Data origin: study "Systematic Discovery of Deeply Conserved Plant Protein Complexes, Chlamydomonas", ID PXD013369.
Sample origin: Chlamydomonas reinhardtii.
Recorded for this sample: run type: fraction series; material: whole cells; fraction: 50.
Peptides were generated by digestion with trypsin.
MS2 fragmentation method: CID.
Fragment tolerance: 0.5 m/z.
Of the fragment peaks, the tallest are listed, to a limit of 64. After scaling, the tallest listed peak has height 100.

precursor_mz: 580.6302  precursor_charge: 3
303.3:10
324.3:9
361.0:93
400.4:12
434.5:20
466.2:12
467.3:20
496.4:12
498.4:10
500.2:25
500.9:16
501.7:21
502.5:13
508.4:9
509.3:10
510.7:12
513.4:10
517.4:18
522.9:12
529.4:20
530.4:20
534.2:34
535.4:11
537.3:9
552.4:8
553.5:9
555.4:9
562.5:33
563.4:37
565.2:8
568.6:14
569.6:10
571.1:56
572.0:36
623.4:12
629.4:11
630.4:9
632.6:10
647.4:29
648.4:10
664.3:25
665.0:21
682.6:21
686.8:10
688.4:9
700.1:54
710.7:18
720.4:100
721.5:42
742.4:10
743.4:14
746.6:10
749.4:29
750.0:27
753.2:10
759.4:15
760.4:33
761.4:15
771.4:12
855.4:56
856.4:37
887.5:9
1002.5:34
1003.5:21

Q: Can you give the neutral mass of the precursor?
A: Computed: 1738.869 Da. Method: (m/z − 1.00728) × 3.

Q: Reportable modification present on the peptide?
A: Yes, modified as follows: carbamidomethylation on C5.

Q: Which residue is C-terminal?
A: R = arginine.

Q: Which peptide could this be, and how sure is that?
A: {"EIVAC[+57.0215]TKAFPDAYVR": 0.99}

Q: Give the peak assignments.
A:
361.0 y6++
434.5 y7++
508.4 y4
510.7 b9++
534.2 y9++
623.4 y5
664.3 y11++
700.1 y12++
720.4 y6
721.5 y6 isotope
749.4 y13++

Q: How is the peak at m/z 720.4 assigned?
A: You are looking at y6 at m/z 720.4, which corresponds to the last 6 residues (PDAYVR), charge 1+.

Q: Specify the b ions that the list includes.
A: b9.